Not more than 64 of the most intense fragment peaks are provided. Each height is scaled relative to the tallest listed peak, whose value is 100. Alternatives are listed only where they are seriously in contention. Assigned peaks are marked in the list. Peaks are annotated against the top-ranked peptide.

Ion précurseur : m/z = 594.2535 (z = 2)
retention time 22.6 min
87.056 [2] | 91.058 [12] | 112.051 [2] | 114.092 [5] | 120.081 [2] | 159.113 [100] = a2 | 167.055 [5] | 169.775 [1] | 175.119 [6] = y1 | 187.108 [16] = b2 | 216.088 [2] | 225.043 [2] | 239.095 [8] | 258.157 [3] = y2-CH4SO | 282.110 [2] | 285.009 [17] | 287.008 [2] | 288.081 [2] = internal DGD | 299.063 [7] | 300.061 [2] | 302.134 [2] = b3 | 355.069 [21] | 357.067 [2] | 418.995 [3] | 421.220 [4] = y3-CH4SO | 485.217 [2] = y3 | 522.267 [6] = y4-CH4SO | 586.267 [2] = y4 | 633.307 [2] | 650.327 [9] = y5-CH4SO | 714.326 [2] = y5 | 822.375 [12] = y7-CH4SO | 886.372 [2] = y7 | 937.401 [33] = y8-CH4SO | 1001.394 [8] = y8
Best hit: SVDGDQTYM[+15.9949]R [0.99]
Modified residues: oxidation on M9
Formula: C47H74N14O20S
Theoretical neutral mass: 1186.4925 Da
Matched intensity: 68%
Measured neutral mass: 1186.492 Da
Order taken from the database: S1-V2, G4-D5, Y8-M9

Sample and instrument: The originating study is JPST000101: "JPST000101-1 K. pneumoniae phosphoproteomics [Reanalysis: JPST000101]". Species: Klebsiella pneumoniae. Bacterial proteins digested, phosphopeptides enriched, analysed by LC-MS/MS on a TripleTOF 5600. Sample details: extract: phosphopeptide enrichment. Enzymatic digestion was performed using trypsin. These spectra were measured on TripleTOF 5600.